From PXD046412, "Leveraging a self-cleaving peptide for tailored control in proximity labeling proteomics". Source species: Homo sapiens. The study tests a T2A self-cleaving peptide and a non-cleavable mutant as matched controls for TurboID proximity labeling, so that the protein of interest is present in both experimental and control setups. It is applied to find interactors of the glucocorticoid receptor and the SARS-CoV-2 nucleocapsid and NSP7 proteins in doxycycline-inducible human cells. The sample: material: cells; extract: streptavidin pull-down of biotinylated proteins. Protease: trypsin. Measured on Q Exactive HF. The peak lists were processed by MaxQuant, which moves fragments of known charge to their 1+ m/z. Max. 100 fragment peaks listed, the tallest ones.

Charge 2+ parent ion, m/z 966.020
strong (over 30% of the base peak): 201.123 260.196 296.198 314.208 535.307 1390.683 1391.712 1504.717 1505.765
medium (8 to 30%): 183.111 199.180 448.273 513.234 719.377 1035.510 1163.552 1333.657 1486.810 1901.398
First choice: LSLLNGGLQEEELSTSLK
Confidence: good
Other possibilities: none
Modified residues: none
Molecular formula: C83H143N21O31
Share of listed intensity explained: 58%
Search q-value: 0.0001
Organism: Homo sapiens
Residues the ladder does not order: L1-S2, L4-N5, G6-Q9, E10-L13, T15-S16, L17-K18
Ion assignments:
b2-H2O	183.111
b2	201.123
y2	260.196
b3-H2O	296.198
b3	314.208
y4	448.273
y5	535.307
y9	1035.510
y13	1390.683